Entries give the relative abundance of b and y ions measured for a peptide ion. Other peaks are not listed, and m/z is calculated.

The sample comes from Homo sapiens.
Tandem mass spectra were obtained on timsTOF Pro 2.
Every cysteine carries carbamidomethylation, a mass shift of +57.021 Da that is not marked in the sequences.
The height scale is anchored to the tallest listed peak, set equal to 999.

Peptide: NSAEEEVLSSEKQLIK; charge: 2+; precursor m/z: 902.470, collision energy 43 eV
picco 260.197 int. 503 "y(2)"
picco 501.340 int. 670 "y(4)"
picco 531.205 int. 697 "b(5)"
picco 629.434 int. 94 "y(5)"
picco 660.247 int. 697 "b(6)"
picco 758.477 int. 999 "y(6)"
picco 759.316 int. 623 "b(7)"
picco 845.509 int. 490 "y(7)"
picco 872.400 int. 791 "b(8)"
picco 932.541 int. 644 "y(8)"
picco 959.432 int. 865 "b(9)"
picco 1045.625 int. 429 "y(9)"
picco 1144.694 int. 422 "y(10)"
picco 1175.506 int. 60 "b(11)"
picco 1273.736 int. 74 "y(11)"
picco 1402.779 int. 288 "y(12)"
picco 1531.821 int. 154 "y(13)"
picco 1657.828 int. 322 "b(15)"

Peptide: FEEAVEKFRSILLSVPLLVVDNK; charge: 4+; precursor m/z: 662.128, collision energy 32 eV
picco 277.118 int. 948 "b(2)"
picco 376.183 int. 982 "y(3)"
picco 406.161 int. 787 "b(3)"
picco 449.274 int. 923 "y(8)^2+"
picco 574.320 int. 737 "y(5)"
picco 668.848 int. 737 "b(11)^2+"
picco 687.404 int. 559 "y(6)"
picco 725.390 int. 999 "b(12)^2+"
picco 800.488 int. 76 "y(7)"
picco 833.517 int. 754 "y(15)^2+"
picco 897.540 int. 381 "y(8)"
picco 1083.641 int. 796 "y(10)"

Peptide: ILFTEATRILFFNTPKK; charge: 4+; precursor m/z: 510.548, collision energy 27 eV
picco 372.261 int. 447 "y(3)"
picco 473.308 int. 848 "y(4)"
picco 587.351 int. 377 "y(5)"
picco 682.906 int. 351 "y(11)^2+"
picco 718.425 int. 472 "y(12)^2+"
picco 734.420 int. 467 "y(6)"
picco 782.946 int. 999 "y(13)^2+"
picco 783.938 int. 578 "b(13)^2+"
picco 833.470 int. 653 "y(14)^2+"
picco 834.461 int. 994 "b(14)^2+"
picco 881.488 int. 356 "y(7)"
picco 907.004 int. 432 "y(15)^2+"
picco 932.520 int. 231 "b(8)"

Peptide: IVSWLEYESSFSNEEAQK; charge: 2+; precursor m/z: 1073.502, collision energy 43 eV
picco 275.171 int. 821 "y(2)"
picco 346.208 int. 474 "y(3)"
picco 475.251 int. 517 "y(4)"
picco 486.271 int. 999 "b(4)"
picco 599.355 int. 491 "b(5)"
picco 604.294 int. 610 "y(5)"
picco 718.337 int. 847 "y(6)"
picco 728.398 int. 813 "b(6)"
picco 805.369 int. 372 "y(7)"
picco 891.461 int. 610 "b(7)"
picco 952.437 int. 754 "y(8)"
picco 1020.504 int. 237 "b(8)"
picco 1039.469 int. 466 "y(9)"
picco 1107.536 int. 880 "b(9)"
picco 1126.501 int. 474 "y(10)"
picco 1255.544 int. 372 "y(11)"
picco 1418.607 int. 372 "y(12)"
picco 1660.734 int. 381 "y(14)"

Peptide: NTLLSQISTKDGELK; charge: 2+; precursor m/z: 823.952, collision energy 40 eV
picco 216.098 int. 688 "b(2)"
picco 329.182 int. 679 "b(3)"
picco 442.266 int. 770 "b(4)"
picco 529.298 int. 590 "b(5)"
picco 657.357 int. 557 "b(6)"
picco 689.383 int. 221 "y(6)"
picco 770.441 int. 532 "b(7)"
picco 790.430 int. 639 "y(7)"
picco 857.473 int. 532 "b(8)"
picco 877.463 int. 729 "y(8)"
picco 990.547 int. 999 "y(9)"
picco 1118.605 int. 614 "y(10)"
picco 1205.637 int. 655 "y(11)"
picco 1318.721 int. 672 "y(12)"

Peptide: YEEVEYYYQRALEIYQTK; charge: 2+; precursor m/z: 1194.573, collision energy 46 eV
picco 293.113 int. 870 "b(2)"
picco 376.219 int. 999 "y(3)"
picco 539.282 int. 658 "y(4)"
picco 1249.690 int. 705 "y(10)"
picco 1412.753 int. 670 "y(11)"

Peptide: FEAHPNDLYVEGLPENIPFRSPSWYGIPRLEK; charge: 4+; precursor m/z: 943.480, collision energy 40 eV
picco 276.155 int. 885 "y(2)"
picco 544.246 int. 422 "b(9)^2+"
picco 581.324 int. 496 "y(9)^2+"
picco 642.393 int. 436 "y(5)"
picco 658.301 int. 784 "b(11)^2+"
picco 686.812 int. 483 "b(12)^2+"
picco 696.310 int. 228 "b(6)"
picco 743.354 int. 617 "b(13)^2+"
picco 811.337 int. 449 "b(7)"
picco 913.423 int. 516 "b(16)^2+"
picco 916.994 int. 583 "y(15)^2+"
picco 924.421 int. 422 "b(8)"
picco 969.965 int. 684 "b(17)^2+"
picco 973.536 int. 711 "y(16)^2+"
picco 1087.484 int. 543 "b(9)"
picco 1095.079 int. 523 "y(18)^2+"
picco 1143.605 int. 999 "y(19)^2+"
picco 1200.147 int. 543 "y(20)^2+"
picco 1293.179 int. 637 "y(22)^2+"
picco 1372.617 int. 127 "b(12)"
picco 1485.701 int. 731 "b(13)"

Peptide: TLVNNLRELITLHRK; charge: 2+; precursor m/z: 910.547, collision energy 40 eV
picco 542.293 int. 999 "b(5)"
picco 655.377 int. 787 "b(6)"
picco 811.478 int. 296 "b(7)"
picco 940.521 int. 162 "b(8)"
picco 1009.615 int. 131 "y(8)"
picco 1165.716 int. 255 "y(9)"
picco 1166.689 int. 271 "b(10)"
picco 1278.800 int. 131 "y(10)"

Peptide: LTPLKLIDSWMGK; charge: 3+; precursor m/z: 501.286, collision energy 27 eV
picco 539.292 int. 999 "y(9)^2+"
picco 595.834 int. 999 "y(10)^2+"
picco 608.286 int. 610 "y(5)"
picco 644.360 int. 831 "y(11)^2+"
picco 694.884 int. 310 "y(12)^2+"
picco 723.313 int. 80 "y(6)"
picco 836.397 int. 371 "y(7)"
picco 949.481 int. 424 "y(8)"
picco 1077.576 int. 530 "y(9)"